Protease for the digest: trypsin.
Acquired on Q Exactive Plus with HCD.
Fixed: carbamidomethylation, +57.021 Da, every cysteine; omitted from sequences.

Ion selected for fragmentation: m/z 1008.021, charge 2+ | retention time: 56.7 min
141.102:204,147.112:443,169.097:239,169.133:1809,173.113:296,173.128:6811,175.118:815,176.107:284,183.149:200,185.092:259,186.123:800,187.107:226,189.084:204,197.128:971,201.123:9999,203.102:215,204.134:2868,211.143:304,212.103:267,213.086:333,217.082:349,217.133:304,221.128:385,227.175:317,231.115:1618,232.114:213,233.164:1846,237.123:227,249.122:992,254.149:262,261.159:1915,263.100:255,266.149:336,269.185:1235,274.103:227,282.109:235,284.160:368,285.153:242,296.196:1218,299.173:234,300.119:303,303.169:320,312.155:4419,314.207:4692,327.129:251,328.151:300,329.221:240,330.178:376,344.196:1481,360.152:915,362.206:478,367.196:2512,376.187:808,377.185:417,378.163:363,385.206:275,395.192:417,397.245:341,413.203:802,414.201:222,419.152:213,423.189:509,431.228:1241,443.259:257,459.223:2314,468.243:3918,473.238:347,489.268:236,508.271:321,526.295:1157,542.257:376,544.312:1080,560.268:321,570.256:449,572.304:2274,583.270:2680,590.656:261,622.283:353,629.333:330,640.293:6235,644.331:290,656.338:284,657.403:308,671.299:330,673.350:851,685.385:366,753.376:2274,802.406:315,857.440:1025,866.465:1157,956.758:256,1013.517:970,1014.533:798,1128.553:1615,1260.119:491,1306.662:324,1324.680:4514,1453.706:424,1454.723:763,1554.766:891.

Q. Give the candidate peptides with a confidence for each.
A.
  SLLFTEPVDFLIGN[Deamidated]TYGK (confidence 99%)

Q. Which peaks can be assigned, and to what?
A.
- 147.112: y1
- 169.133: internal PV-CO
- 173.128: a2
- 186.123: y2-H2O
- 187.107: y2-NH3
- 197.128: internal PV
- 201.123: b2
- 204.134: y2
- 217.082: internal N[Deamidated]T
- 221.128: internal FT-CO
- 227.175: internal LL
- 233.164: internal LF-CO
- 249.122: internal FT
- 261.159: internal LF
- 263.100: internal DF
- 274.103: internal GN[Deamidated]T
- 296.196: b3-H2O
- 312.155: internal PVD
- 314.207: b3
- 328.151: internal TEP
- 344.196: internal LFT-H2O
- 360.152: internal FTE-H2O
- 362.206: internal LFT
- 367.196: y3
- 376.187: internal DFL
- 378.163: internal FTE
- 443.259: b4-H2O
- 459.223: internal PVDF
- 468.243: y4
- 489.268: internal DFLI
- 544.312: b5-H2O
- 572.304: internal PVDFL
- 583.270: y5
- 622.283: y6-H2O
- 640.293: y6
- 673.350: b6-H2O
- 753.376: y7
- 866.465: y8
- 1128.553: y10
- 1306.662: y12-H2O
- 1324.680: y12
- 1453.706: y13
- 1554.766: y14

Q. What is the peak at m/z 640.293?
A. You are looking at y6 at m/z 640.293, which corresponds to the last 6 residues (GNTYGK), charge 1+.